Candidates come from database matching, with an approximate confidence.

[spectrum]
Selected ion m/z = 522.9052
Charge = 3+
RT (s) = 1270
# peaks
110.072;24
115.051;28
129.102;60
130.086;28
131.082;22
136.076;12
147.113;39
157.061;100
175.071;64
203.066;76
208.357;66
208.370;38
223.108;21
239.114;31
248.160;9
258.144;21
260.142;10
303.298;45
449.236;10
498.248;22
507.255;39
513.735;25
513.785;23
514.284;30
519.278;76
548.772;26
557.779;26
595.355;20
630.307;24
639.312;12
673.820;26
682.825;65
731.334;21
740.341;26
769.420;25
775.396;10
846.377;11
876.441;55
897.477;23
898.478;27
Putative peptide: SDSYTHTQQPSSTK
ID confidence: confident, 99%
Modifications: none | Calculated mass: 1565.6958 Da | Explained intensity: 59% | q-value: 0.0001 | Source protein: Protein AF-10 (Mllt10, O54826) | Precursor neutral mass: 1565.694 Da | Stretches of unproven order: P10-S12
Peak identities:
y1 147.113
y2 248.160
y5 519.278
y5++ 260.142
y7 775.396
y8 876.441
y9++ 507.255
y10++ 557.779
y11++ 639.312
y12++ 682.825
y13++ 740.341
b2 203.066
y1-H2O 129.102
y1-NH3 130.086
y6-NH3 630.307
y9-H2O++ 498.248
y10-H2O++ 548.772
y12-H2O++ 673.820
y13-H2O++ 731.334
a2 175.071
internal TH 239.114
immonium H 110.072
immonium Y 136.076
Another precursor seems to contribute: RLPVESSQK [z=2] - y4 449.236, b5 595.355, b7 769.420, b8 897.477

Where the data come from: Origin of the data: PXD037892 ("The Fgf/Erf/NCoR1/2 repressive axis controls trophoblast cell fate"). The specimen is from Mus musculus. Recorded for this sample: strain: TSGFP trophoblast stem cell line; material: trophoblast stem cells; genotype: Tbl1x-3xFlag overexpression; treatment: PD0325901; dose: 3 µM; extract: anti-FLAG co-immunoprecipitation of nuclear extract, on-bead digest; method: Q Exactive HF. The digestion used trypsin. Frag. method: HCD.